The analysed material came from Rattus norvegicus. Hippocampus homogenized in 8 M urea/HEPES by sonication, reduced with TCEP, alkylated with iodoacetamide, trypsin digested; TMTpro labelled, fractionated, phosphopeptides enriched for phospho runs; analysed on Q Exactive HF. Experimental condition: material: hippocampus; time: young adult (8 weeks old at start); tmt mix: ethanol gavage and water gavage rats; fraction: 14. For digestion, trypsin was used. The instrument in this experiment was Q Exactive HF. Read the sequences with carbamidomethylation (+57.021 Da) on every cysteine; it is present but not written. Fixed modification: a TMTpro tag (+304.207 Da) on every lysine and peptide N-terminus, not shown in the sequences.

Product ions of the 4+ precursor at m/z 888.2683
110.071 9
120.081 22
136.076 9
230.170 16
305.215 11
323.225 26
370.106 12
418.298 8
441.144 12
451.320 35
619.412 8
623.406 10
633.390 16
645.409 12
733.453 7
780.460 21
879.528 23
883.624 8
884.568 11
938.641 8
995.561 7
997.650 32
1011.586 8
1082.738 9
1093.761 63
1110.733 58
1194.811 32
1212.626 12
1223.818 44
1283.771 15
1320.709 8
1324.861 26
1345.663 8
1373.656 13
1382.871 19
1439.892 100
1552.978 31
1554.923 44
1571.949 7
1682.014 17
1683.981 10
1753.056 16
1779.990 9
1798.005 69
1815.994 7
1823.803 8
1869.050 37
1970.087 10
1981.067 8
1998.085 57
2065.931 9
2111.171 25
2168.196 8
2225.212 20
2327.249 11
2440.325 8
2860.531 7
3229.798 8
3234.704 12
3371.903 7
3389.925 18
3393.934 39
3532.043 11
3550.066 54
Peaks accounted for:
tag ion	305.22
y1	451.32
y2	883.62
b5	884.57
b6	997.65
a7	1082.74
y4	1093.76
b7	1110.73
y5	1194.81
b8	1223.82
b9	1324.86
y7	1382.87
b10	1439.89
y9	1552.98
b11	1554.92
y10	1682.01
y11	1753.06
b13-H2O	1779.99
b13	1798.01
b14	1869.05
a15	1970.09
b15-NH3	1981.07
b15	1998.09
b16	2111.17
b17	2168.20
b18	2225.21
y16	2327.25
y17	2440.33
precursor	3550.07
Best match: RPNVLLLLTDDQDAELGGMTPLKK, probability 99%
Calculated monoisotopic mass: 3549.0422 Da | Intensity explained: 67% | Cleavages seen: 17 of 23 | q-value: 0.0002